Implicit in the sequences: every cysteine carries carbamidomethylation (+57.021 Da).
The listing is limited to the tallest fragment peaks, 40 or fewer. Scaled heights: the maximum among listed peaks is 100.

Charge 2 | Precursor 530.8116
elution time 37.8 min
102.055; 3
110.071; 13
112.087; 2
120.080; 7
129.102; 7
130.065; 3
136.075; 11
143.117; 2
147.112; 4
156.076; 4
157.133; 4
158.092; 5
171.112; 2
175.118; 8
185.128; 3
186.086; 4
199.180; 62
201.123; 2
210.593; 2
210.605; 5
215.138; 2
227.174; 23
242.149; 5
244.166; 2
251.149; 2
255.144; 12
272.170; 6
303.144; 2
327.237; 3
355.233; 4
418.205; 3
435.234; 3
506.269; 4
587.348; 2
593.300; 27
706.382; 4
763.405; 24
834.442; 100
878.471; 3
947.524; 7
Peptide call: IIAGISAYPR
Certainty: 0.99
Modifications: none | Theoretical neutral mass: 1059.6077 Da | Error: +0.9 ppm | Explained intensity: 83% | Cleavages seen: 9 of 9 | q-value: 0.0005 | Protein: Serine hydroxymethyltransferase (LOC116294984, A0A6P8HQA2) | Measured neutral mass: 1059.609 Da | Termini: one end was not made by the enzyme | Residues the ladder does not order: none
Peak labels: [(112.09, "Imm-R-NH3"), (136.08, "Imm-Y"), (143.12, "int GI-CO"), (157.13, "int IA-CO"), (158.09, "y1-NH3"), (171.11, "int GI"), (175.12, "y1"), (185.13, "int IA"), (199.18, "a2"), (201.12, "int IS"), (227.17, "b2"), (242.15, "int IAG"), (255.14, "y2-NH3"), (272.17, "y2"), (327.24, "a4"), (355.23, "b4"), (418.21, "y3-NH3"), (435.23, "y3"), (506.27, "y4"), (593.30, "y5"), (706.38, "y6"), (763.41, "y7"), (834.44, "y8"), (947.52, "y9")]

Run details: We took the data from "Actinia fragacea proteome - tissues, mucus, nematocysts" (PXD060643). The biological material was derived from Actinia fragacea. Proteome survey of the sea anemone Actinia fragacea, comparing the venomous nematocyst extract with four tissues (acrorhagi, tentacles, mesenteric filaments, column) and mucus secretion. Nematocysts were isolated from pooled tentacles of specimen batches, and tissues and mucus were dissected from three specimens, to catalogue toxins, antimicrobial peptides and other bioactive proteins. Protein digestion was performed with trypsin. Recorded on Q Exactive HF.